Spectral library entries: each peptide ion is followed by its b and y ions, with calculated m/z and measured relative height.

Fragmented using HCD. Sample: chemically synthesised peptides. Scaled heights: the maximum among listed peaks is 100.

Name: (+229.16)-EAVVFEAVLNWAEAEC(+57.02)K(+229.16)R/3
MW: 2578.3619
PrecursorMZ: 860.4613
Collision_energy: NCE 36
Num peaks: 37
175.119 22 y1
346.707 17 y3++
359.213 41 b1
430.250 44 b2
446.747 36 y5++
511.269 4 y6++
529.318 74 b3
532.377 4 y2
546.787 9 y7++
628.387 88 b4
639.827 16 y8++
692.407 11 y3
696.848 19 y9++
753.390 20 y10++
775.455 42 b5
802.924 12 y11++
821.450 8 y4
838.443 21 y12++
892.487 23 y5
902.964 13 y13++
904.498 54 b6
975.535 100 b7
1021.530 27 y6
1026.033 22 y15++
1074.603 50 b8
1075.567 38 y16++
1092.567 50 y7
1111.085 15 y17++
1187.687 16 b9
1203.132 16 b17++
1278.646 27 y8
1301.730 15 b10
1392.689 34 y9
1505.773 20 y10
1604.842 3 y11
1675.879 4 y12
1951.990 2 y14

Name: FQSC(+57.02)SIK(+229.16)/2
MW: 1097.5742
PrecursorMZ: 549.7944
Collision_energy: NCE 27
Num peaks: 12
276.134 63 b2
363.166 12 b3
368.715 2 y4++
376.276 41 y1
412.231 6 y5++
476.260 6 y6++
489.360 13 y2
523.197 2 b4
576.392 28 y3
610.229 2 b5
736.422 23 y4
823.455 100 y5

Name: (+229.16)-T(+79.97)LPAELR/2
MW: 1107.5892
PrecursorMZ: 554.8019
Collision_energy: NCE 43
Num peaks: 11
175.119 66 y1
288.203 100 y2
293.171 5 y5++
411.184 8 b1
417.246 3 y3
488.283 5 y4
524.268 6 b2
585.336 39 y5
692.358 3 b4
698.420 15 y6
821.401 3 b5

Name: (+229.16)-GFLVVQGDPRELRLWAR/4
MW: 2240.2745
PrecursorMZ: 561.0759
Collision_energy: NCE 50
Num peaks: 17
175.119 53 y1
246.156 16 y2
272.173 6 y6+++
287.192 33 b1
351.214 2 y5++
367.221 4 y8+++
399.572 25 y9+++
407.756 21 y6++
432.235 24 y3
434.260 100 b2
472.277 7 y7++
545.319 19 y4
547.344 88 b3
598.854 7 y9++
646.413 26 b4
745.481 5 b5
1045.588 2 b8

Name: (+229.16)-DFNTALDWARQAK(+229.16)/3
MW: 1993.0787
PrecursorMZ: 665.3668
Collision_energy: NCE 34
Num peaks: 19
345.197 10 b1
366.240 1 y4++
376.276 10 y1
401.758 2 y5++
447.313 7 y2
492.266 2 b2
494.798 100 y6++
552.312 2 y7++
575.371 8 y3
606.308 3 b3
608.854 1 y8++
694.896 2 y10++
707.356 4 b4
710.365 3 b10++
751.917 2 y11++
778.393 4 b5
825.452 6 y12++
891.477 2 b6
1006.504 17 b7

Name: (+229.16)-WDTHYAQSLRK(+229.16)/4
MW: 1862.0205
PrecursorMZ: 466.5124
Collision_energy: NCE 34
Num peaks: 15
376.276 9 y1
385.195 9 b4++
411.242 18 y8+++
416.250 3 b1
430.779 6 y5++
444.924 18 y9+++
466.298 66 y6++
502.245 2 b6++
531.276 45 b2
547.830 100 y7++
616.359 5 y8++
632.324 20 b3
666.883 1 y9++
724.396 1 y10++
769.383 3 b4

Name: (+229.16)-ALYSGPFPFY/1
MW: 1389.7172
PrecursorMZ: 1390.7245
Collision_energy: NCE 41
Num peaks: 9
182.081 2 y1
301.207 100 b1
329.150 10 y2
414.291 76 b2
426.202 5 y3
577.355 35 b3
664.387 23 b4
721.408 17 b5
818.461 2 b6